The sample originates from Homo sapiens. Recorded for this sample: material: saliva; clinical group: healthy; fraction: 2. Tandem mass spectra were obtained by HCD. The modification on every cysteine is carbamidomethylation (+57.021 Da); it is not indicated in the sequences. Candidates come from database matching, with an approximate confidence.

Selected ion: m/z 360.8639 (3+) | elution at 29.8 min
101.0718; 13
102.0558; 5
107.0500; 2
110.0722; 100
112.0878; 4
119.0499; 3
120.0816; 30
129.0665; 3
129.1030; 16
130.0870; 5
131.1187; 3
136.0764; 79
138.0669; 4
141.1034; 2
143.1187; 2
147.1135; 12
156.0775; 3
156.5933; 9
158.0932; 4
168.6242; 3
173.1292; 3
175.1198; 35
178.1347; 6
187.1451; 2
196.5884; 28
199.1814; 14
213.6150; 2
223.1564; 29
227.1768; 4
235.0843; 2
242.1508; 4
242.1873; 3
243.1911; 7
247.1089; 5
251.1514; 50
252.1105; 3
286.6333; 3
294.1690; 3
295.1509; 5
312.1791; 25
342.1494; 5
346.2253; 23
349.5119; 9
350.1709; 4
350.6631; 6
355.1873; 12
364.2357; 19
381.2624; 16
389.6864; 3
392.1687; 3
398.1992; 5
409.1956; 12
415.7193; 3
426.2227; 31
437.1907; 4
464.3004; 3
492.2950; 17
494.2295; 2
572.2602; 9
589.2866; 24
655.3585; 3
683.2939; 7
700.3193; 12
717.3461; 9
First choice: HLLQYNHR - 0.99
Modifications: none
Calculated mass: 1079.5625 Da
Precursor mass error: +6.8 ppm
Cleavages seen: 6 of 7
Protein: Galectin-3 (LGALS3, P17931)
Residues: 217-224
Organism: Homo sapiens
Observed mass: 1079.570 Da
Stretches of unproven order: H1-L2
Peak labels: 101.0718 -> imm. Q; 110.0722 -> imm. H; 112.0878 -> imm. R-NH3; 136.0764 -> imm. Y; 156.5933 -> y2++; 158.0932 -> y1-NH3; 175.1198 -> y1; 199.1814 -> int(LL-CO); 213.6150 -> y3++; 223.1564 -> a2; 227.1768 -> int(LL); 242.1508 -> int(LQ); 251.1514 -> b2; 252.1105 -> int(NH); 286.6333 -> y4-NH3++; 294.1690 -> y2-H2O; 295.1509 -> y4++; 312.1791 -> y2; 346.2253 -> b3-H2O; 350.6631 -> y5-NH3++; 355.1873 -> prec-NH3+++; 364.2357 -> b3; 409.1956 -> y3-NH3; 415.7193 -> y6++; 426.2227 -> y3; 464.3004 -> a4; 492.2950 -> b4; 572.2602 -> y4-NH3; 589.2866 -> y4; 655.3585 -> b5; 700.3193 -> y5-NH3; 717.3461 -> y5